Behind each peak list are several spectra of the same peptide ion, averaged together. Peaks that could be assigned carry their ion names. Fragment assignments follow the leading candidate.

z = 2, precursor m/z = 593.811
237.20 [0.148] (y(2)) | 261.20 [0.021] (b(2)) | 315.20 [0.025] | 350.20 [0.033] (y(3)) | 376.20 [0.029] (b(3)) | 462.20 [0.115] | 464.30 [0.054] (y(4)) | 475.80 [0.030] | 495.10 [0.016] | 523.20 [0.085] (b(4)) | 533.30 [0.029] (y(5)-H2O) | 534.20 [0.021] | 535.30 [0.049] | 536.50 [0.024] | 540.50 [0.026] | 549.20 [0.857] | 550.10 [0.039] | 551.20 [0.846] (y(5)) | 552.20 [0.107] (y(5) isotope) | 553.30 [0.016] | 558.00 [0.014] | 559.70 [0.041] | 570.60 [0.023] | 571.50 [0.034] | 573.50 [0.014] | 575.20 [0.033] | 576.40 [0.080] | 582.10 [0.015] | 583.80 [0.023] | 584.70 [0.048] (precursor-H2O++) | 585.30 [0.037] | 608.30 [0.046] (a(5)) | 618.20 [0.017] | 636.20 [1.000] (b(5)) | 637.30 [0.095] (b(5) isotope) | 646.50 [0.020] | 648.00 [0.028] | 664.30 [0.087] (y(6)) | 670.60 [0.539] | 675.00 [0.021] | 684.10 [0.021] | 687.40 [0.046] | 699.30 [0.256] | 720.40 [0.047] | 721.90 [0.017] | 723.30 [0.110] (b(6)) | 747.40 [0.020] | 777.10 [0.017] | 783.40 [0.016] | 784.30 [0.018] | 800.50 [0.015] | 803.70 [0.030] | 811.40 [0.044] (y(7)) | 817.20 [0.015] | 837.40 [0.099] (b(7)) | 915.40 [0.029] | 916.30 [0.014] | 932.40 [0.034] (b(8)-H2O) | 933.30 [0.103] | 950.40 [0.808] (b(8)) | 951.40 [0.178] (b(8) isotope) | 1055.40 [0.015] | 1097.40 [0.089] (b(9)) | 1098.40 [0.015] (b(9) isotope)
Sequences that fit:
1) FLDFISNIFA (prob. 99%)
Mods: none; Molecular formula: C59H83N11O15; Theoretical neutral mass: 1185.6070 Da; Intensity explained: 59%; Bond coverage: 8 of 9; Protein: Phosphatidylinositol 5-phosphate 4-kinase type-2 gamma (Pip4k2c, O88370); Location: 411-420; Residues the ladder does not order: F1-L2

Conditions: Sample organism: Rattus norvegicus. The data were collected using CID fragmentation. Expect fragment mass errors of up to 0.5 m/z.